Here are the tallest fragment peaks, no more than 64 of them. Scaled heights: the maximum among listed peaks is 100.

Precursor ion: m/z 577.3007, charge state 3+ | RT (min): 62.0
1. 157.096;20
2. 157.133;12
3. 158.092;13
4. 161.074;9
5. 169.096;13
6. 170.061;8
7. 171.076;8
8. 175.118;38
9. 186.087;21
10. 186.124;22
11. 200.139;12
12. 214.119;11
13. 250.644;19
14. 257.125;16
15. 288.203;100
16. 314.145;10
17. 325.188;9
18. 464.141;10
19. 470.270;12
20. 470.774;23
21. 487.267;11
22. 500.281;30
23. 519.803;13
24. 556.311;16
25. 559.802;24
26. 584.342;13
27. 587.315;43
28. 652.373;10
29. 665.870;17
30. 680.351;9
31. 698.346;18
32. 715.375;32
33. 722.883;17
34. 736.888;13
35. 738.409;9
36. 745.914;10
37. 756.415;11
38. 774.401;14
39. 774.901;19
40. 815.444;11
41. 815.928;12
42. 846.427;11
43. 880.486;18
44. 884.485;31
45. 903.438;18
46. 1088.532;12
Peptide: KLNAELSAGMQSPDIR, very high
Precursor error: -1.5 ppm
Intensity explained: 51%
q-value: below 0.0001
Taxon: Cupriavidus metallidurans
Observed mass: 1728.880 Da
Residues the ladder does not order: K1-E5, L6-S7, P13-D14
Labelled peaks: y1-NH3 (158.092), y1 (175.118), int(NA) (186.087), y4++ (250.644), y2 (288.203), y4 (500.281), b5 (556.311), y5 (587.315), b6-NH3 (652.373), y6-NH3 (698.346), y6 (715.375), b7-H2O (738.409), b7 (756.415), y7 (846.427), b9 (884.485), y8 (903.438)

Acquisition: Source organism: Cupriavidus metallidurans CH34. The sample: medium: Tris-buffered mineral salt medium with sodium gluconate. The enzyme used for digestion was trypsin. Mass spectrometer Orbitrap Exploris 480, fragmentation HCD.